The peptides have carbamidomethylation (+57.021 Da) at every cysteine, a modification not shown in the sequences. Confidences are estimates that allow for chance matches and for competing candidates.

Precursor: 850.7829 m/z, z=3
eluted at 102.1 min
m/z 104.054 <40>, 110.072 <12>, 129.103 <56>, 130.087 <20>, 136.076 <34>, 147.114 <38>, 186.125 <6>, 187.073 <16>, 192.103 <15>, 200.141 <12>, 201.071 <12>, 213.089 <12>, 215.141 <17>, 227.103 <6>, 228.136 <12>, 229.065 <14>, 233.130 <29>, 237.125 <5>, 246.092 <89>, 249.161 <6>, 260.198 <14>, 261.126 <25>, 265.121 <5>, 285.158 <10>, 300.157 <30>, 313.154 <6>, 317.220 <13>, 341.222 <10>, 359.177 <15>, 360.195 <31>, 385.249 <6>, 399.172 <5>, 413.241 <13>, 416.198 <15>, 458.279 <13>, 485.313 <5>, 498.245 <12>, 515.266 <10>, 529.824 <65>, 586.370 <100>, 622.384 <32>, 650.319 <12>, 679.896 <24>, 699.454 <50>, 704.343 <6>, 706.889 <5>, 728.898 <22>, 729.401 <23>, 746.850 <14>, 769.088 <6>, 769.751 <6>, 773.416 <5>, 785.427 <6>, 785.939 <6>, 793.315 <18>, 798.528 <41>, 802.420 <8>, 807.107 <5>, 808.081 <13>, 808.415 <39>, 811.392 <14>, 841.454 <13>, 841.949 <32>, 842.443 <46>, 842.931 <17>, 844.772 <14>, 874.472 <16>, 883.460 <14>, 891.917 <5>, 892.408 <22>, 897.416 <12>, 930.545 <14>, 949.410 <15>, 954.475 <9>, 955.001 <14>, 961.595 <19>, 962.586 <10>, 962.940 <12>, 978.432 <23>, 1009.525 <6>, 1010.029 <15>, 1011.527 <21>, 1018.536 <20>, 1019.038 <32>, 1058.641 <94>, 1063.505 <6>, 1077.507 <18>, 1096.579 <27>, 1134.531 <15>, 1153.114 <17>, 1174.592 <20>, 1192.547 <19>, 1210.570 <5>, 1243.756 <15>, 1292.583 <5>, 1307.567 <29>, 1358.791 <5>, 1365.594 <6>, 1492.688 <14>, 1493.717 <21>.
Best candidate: MNLGVGAYRDDN[+0.9840]GKPYVLPSVRK - high, 99%
Mods: deamidation on N12
Calculated mass: 2549.3060 Da
Protein match: Aspartate aminotransferase, mitochondrial (GOT2, P00505)
Location: 60-82
Marked peaks: 147.114 (y1), 586.370 (y5), 699.454 (y6), 798.528 (y7), 961.595 (y8), 1058.641 (y9), 529.824 (y9^2+), 1243.756 (y11), 622.384 (y11^2+), 1358.791 (y12), 679.896 (y12^2+), 1018.536 (y18^2+), 1096.579 (y20^2+), 1153.114 (y21^2+), 769.088 (y21^3+), 246.092 (b2), 359.177 (b3), 416.198 (b4), 515.266 (b5), 1077.507 (b10), 1192.547 (b11), 1307.567 (b12), 1492.688 (b14), 746.850 (b14^2+), 129.103 (y1-H2O), 130.087 (y1-NH3), 341.222 (y6-H2O^2+), 728.898 (y13-NH3^2+), 1009.525 (y18-H2O^2+), 1010.029 (y18-NH3^2+), 229.065 (b2-NH3), 399.172 (b4-NH3), 498.245 (b5-NH3), 844.772 (p-H2O^3+), 186.125 (internal GK), 200.141 (internal NL-CO), 228.136 (internal NL), 233.130 (internal PY-CO), 261.126 (internal PY), 285.158 (internal NLG), 360.195 (internal PYV), 104.054 (imm M), 136.076 (imm Y), 729.401 (y13-NH3^2+ isotope), 1019.038 (y18^2+ isotope)
Further peaks fit a co-eluting peptide: EGLLLYHTENNVGLK/2 at m/z 850.46, with 187.073 (b2), 260.198 (y2), 300.157 (b3), 317.220 (y3), 413.241 (b4), 773.416 (y7), 874.472 (y8), 1011.527 (y9), 1174.592 (y10)

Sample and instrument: Source organism: Homo sapiens. Experimental condition: method: Q Exactive, LC-MS/MS. The proteins underwent trypsin digestion. Method used for fragmentation: HCD.